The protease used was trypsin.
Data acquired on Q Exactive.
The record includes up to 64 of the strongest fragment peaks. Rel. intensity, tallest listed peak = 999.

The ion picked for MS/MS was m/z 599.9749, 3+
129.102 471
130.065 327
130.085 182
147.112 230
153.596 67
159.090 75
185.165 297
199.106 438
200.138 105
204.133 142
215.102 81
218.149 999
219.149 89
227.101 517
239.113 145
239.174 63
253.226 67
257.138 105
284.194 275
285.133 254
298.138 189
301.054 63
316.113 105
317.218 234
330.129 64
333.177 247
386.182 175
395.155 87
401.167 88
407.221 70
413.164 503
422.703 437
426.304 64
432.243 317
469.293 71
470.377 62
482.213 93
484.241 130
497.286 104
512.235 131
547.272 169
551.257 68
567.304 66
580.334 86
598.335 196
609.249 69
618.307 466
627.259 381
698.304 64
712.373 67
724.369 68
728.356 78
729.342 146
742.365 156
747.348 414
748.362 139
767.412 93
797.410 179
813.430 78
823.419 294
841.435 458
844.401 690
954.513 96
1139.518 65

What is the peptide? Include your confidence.
- LVFHTWGLPEADVDAK [0.99]

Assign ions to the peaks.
{"129.102": "y1-H2O", "130.085": "y1-NH3", "147.112": "y1", "159.090": "immonium W", "185.165": "a2", "199.106": "int PE-CO", "200.138": "y2-H2O", "215.102": "int DV", "218.149": "y2", "227.101": "int PE", "239.113": "int HT", "257.138": "int FH-CO", "285.133": "int FH", "298.138": "int PEA", "316.113": "int EAD", "330.129": "int DVD", "333.177": "y3", "386.182": "int FHT", "401.167": "int ADVD", "413.164": "int PEAD", "422.703": "y8++", "432.243": "y4", "469.293": "a4", "482.213": "int HTWG", "497.286": "b4", "512.235": "int PEADV", "547.272": "y5", "598.335": "b5", "618.307": "y6", "627.259": "int PEADVD", "724.369": "b13-H2O++", "729.342": "y7-H2O", "747.348": "y7", "823.419": "b7-H2O", "841.435": "b7", "844.401": "y8", "954.513": "b8"}

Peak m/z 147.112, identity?
The m/z 147.112 peak is y1, meaning the last residue (K), charge 1+.

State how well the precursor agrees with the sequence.
Calculation gives m/z 599.9772, hence an error of -3.8 ppm.

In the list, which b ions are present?
b4, b5, b7 and b8.

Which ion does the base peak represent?
Ion y2 is the peak at m/z 218.149: the last 2 residues (AK), charge 1+.